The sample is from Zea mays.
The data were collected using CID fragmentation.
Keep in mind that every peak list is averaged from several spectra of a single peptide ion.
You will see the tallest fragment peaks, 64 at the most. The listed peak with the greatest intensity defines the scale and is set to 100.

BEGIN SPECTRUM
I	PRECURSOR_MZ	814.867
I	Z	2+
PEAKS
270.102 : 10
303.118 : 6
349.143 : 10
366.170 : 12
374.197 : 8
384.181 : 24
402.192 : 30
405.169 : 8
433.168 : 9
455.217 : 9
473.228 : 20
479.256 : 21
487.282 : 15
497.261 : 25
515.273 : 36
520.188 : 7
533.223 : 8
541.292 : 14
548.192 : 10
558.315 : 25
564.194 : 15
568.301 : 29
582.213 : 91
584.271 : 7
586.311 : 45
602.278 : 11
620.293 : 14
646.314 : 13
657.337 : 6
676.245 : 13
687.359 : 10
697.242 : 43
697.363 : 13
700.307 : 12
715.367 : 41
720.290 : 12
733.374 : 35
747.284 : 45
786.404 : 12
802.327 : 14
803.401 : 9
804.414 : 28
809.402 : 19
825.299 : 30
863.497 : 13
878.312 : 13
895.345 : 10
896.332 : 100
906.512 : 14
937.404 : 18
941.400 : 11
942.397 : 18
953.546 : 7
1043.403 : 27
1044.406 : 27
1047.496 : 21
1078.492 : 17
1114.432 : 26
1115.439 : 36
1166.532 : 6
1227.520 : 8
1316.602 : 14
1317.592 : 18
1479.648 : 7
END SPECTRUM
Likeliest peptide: GGSTVIAFAQDPDGYM
Certainty: near certain, 99%
Modifications: none
Molecular formula: C71H105N17O25S
Intensity explained: 65%
Peak assignments:
- 270.102: internal PDG
- 374.197: a5
- 384.181: b5-H2O
- 402.192: b5
- 433.168: internal PDGY
- 487.282: a6
- 497.261: b6-H2O
- 515.273: b6
- 558.315: a7
- 568.301: b7-H2O
- 582.213: y5
- 586.311: b7
- 697.242: y6
- 715.367: b8-H2O
- 733.374: b8
- 786.404: b9-H2O
- 804.414: b9
- 825.299: y7
- 878.312: y8-H2O
- 896.332: y8
- 1043.403: y9
- 1044.406: y9 M+1
- 1047.496: b11
- 1114.432: y10
- 1115.439: y10 M+1
- 1227.520: y11
- 1316.602: b14
- 1317.592: b14 M+1
- 1479.648: b15